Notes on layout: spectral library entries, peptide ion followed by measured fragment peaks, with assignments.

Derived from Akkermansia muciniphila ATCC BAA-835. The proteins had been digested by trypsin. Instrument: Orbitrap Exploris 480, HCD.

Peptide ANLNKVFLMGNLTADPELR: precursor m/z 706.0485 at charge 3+
104.053: 16 <Imm-M>
120.081: 9 <Imm-F>
129.102: 6
169.061: 5 <b2-NH3>
172.072: 4 <int(GN)>
175.119: 6 <y1>
186.087: 18 <b2>
200.139: 5 <int(NL-CO)>
228.134: 4 <int(NL)>
257.653: 4 <y4++>
288.203: 14 <y2>
299.172: 4 <b3>
303.112: 6 <int(MGN)>
351.168: 3
413.214: 3 <b4>
497.270: 4 <y4-NH3>
514.298: 100 <y4>
516.297: 3
541.313: 4 <b5>
602.368: 3
629.325: 17 <y5>
640.379: 10 <b6>
658.361: 7 <b12++>
700.363: 41 <y6>
770.418: 3 <b7-NH3>
787.446: 14 <b7>
790.417: 4
801.411: 69 <y7>
873.448: 3
873.939: 4
883.501: 5 <b8-NH3>
900.531: 20 <b8>
914.497: 11 <y8>
1017.551: 3
1028.538: 6 <y9>
1031.571: 6 <b9>
1068.536: 7 <y10-NH3>
1085.563: 12 <y10>
1088.595: 6 <b10>
1202.635: 8 <b11>
Confidence: confident

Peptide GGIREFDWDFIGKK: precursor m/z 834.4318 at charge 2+
101.071: 8
110.071: 9
120.081: 36 <Imm-F>
129.102: 100 <y1-H2O>
130.086: 14 <y1-NH3>
147.113: 30 <y1>
186.124: 66 <int(GK)>
275.207: 20 <y2>
299.208: 6 <int(IGK)>
332.229: 56 <y3>
384.237: 6 <b4>
445.313: 17 <y4>
538.743: 12 <b9++>
560.299: 10
592.382: 30 <y5>
659.363: 11
660.354: 8
770.384: 14
770.883: 16
775.373: 68 <b7>
787.422: 14
825.427: 15 <parent-H2O++>
825.925: 30 <parent-NH3++>
859.431: 11
893.490: 24 <y7>
961.454: 8 <b8>
1043.499: 7
1043.991: 9
1044.526: 8
1072.552: 11
1076.479: 90 <b9>
1195.563: 7
1223.549: 50 <b10>
1233.136: 6
1308.637: 26 <a11>
1336.632: 45 <b11>
1393.655: 26 <b12>
1394.652: 28 <b12 isotope>
1521.748: 8 <b13>
1522.750: 11 <b13 isotope>
Confidence: confident

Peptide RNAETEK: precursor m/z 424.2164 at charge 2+
102.055: 23 <Imm-E>
110.071: 12
129.102: 91 <y1-H2O>
130.086: 48 <y1-NH3>
147.113: 61 <y1>
209.092: 11
231.130: 8
240.133: 11
258.142: 17 <y2-H2O>
272.161: 9
278.175: 11
342.183: 12
355.197: 69
377.204: 12 <y3>
388.245: 10
415.211: 36 <parent-H2O++>
415.705: 36 <parent-NH3++>
471.231: 52 <b4>
528.261: 10
544.274: 13
554.260: 24
572.277: 43 <b5>
590.359: 13
657.292: 9
673.323: 53 <a6>
683.304: 9 <b6-H2O>
701.319: 100 <b6>
702.313: 20
719.328: 19
Confidence: probable

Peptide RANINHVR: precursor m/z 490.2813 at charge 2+
110.071: 8 <Imm-H>
112.087: 3 <Imm-R-NH3>
129.102: 10
157.109: 5 <y1-H2O>
158.093: 3 <y1-NH3>
163.062: 3
175.119: 32 <y1>
257.161: 2 <y2-NH3>
262.140: 4
274.190: 2 <y2>
288.203: 20
339.695: 5
345.179: 5 <b6-NH3++>
353.690: 16 <b6++>
389.226: 3
403.224: 7 <b7++>
411.248: 3 <y3>
412.232: 4 <y7++>
460.265: 6
460.760: 8
469.274: 3
472.248: 3
472.762: 3
473.254: 9
481.275: 6 <parent-H2O++>
481.768: 100 <parent-NH3++>
525.290: 4 <y4>
552.291: 3 <b5-NH3>
569.316: 12 <b5>
664.248: 4
678.379: 5 <a6>
689.350: 5 <b6-NH3>
706.378: 16 <b6>
752.418: 7 <y6>
777.450: 14 <a7>
778.441: 3
805.444: 15 <b7>
822.467: 5
823.451: 14 <y7>
920.513: 9
Confidence: confident

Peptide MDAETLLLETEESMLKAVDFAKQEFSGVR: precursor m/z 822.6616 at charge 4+
104.053: 66 <Imm-M>
120.081: 28 <Imm-F>
129.102: 50
136.076: 28
199.181: 29 <int(LL-CO)>
215.139: 41 <int(TL)>
219.080: 22 <a2>
227.175: 28 <int(LL)>
243.136: 20 <int(LE)>
247.075: 90 <b2>
302.136: 21 <int(AET)>
318.111: 53 <b3>
328.223: 22 <int(TLL)>
399.152: 21
447.154: 28 <b4>
472.251: 32
475.758: 20 <y8++>
565.309: 21 <y5>
584.809: 29 <y10++>
694.352: 21 <y6>
758.378: 24
791.422: 29 <y14++>
801.064: 24 <y21+++>
801.397: 47 <y21+++ isotope>
838.765: 58
876.451: 46 <y23+++>
914.481: 55
948.166: 34
957.002: 30 <y17++>
1021.537: 43 <y9>
1086.043: 37 <y19++>
1136.583: 44
1137.069: 100
1192.087: 21 <y21-H2O++>
1192.605: 26
1201.091: 87 <y21++>
1257.634: 58 <y22++>
1314.186: 25
1314.678: 44
1315.153: 35
Confidence: confident